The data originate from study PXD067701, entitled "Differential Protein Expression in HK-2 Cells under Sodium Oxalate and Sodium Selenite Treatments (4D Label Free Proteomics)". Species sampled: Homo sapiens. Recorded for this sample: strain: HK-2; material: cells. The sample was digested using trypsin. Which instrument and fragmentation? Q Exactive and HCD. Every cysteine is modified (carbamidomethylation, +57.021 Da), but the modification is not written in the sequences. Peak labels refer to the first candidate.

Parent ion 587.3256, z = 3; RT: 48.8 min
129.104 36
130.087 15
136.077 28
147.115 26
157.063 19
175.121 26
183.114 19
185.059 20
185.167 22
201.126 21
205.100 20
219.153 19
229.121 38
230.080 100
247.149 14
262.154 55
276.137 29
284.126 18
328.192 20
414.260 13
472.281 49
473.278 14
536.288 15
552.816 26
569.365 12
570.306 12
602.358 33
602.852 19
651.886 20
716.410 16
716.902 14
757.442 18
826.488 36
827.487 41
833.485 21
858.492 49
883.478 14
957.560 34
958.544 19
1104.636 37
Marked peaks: 147.115 y1, 957.560 y8, 1104.636 y9, 552.816 y9++, 602.358 y10++, 284.126 b3, 129.104 y1-H2O, 130.087 y1-NH3, 826.488 y7-H2O
Possible identities: {"PADMAAVFINLEDLIK": "50%", "NSRPRFAEIVNTLDK": "15%"}
More than one peptide fits the precursor and some of the fragments.